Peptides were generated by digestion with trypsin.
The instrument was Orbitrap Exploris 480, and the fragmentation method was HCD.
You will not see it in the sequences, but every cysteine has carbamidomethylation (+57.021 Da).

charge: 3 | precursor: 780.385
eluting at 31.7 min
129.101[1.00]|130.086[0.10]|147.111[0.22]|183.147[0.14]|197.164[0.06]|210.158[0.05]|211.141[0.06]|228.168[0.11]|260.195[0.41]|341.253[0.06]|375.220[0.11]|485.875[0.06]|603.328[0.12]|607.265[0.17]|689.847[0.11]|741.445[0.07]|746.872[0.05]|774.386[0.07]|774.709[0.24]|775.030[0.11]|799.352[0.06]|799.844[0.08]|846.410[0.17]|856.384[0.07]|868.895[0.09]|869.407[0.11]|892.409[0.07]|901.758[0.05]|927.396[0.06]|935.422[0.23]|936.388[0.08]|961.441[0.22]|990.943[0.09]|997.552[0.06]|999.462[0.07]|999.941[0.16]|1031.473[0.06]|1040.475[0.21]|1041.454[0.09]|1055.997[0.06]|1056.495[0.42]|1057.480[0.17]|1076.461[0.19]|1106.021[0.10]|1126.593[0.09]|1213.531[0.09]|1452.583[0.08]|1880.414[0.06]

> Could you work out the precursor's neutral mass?
Result 2338.133 Da; calc: (m/z − 1.00728) × 3.

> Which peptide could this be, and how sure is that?
KVLESAIANAEHN[+0.9840]DGADIDDLK
P(correct): 99%

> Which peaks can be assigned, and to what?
{"y1 +K": 147.111, "y2 +L": 260.195, "y3 +D": 375.220, "y5 +ID": 603.328, "y8 +GAD": 846.410, "y9 +D": 961.441, "y10 +N[+0.9840]": 1076.461, "y11 +H": 1213.531, "y11^2": 607.265, "y15^2": 799.844, "y16^2 +I": 856.384, "y18^2 +SA": 935.422, "y19^2 +E": 999.941, "y20^2 +L": 1056.495, "y21^2 +V": 1106.021, "b2 +KV": 228.168, "b3 +L": 341.253, "b7": 741.445, "b10 +ANA": 997.552, "b11 +E": 1126.593, "b13^2 +HN[+0.9840]": 689.847, "b17^2": 868.895, "b20^2 +IDD": 1040.475, "y1-H2O": 129.101, "y1-NH3": 130.086, "y19-H2O^2": 990.943, "b2-H2O": 210.158, "b2-NH3": 211.141, "b20-H2O^2": 1031.473, "parent-H2O^3": 774.386, "parent-NH3^3": 774.709}

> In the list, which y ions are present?
y1, y2, y3, y5, y8, y9, y10, y11, y15, y16, y18, y19, y20 and y21.

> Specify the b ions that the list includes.
b2, b3, b7, b10, b11, b13, b17 and b20.

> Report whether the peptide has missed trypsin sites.
1 missed: after K1.

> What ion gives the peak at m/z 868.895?
The peak at m/z 868.895 belongs to b17^2, i.e. the first 17 residues (KVLESAIANAEHNDGAD), charge 2+.